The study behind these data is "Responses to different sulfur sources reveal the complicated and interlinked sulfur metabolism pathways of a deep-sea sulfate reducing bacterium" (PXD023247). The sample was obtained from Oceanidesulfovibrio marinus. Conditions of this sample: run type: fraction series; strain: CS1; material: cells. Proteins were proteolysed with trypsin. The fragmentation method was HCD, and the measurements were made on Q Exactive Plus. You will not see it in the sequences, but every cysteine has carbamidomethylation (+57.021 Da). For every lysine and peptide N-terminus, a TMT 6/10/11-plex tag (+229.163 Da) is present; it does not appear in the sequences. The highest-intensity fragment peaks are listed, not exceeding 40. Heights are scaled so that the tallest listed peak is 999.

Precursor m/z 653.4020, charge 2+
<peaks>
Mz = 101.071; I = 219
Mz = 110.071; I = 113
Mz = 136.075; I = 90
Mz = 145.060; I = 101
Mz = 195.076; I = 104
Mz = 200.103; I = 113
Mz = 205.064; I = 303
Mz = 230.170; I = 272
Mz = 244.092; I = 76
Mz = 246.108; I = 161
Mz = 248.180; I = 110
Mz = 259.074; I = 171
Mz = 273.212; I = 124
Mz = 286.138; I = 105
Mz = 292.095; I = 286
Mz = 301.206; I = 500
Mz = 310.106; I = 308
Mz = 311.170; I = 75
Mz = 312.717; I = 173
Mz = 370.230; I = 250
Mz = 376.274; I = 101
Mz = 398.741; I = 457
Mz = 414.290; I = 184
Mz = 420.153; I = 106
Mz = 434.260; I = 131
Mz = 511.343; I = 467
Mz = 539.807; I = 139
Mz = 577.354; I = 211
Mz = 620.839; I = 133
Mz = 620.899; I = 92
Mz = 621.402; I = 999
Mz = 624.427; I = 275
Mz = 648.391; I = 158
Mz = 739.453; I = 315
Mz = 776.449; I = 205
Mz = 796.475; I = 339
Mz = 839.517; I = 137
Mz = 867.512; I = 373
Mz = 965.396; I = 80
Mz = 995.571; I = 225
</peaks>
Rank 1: AIIAAM[Oxidation]NK
Certainty: 0.90
Modified residues: oxidation on M6
Elemental formula: C52[13C]8H106N12[15N]2O15S
Monoisotopic mass: 1304.7892 Da
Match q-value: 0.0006
From protein: Protease (DQK91_14170, A0A6P1ZHW7)
Residues: 167-174
Taxon: Oceanidesulfovibrio marinus
Measured neutral mass: 1304.789 Da
Peak identities:
376.27	y1
301.21	b1
414.29	b2
273.21	a1
621.40	precursor-CH4SO 2+
230.17	whole tag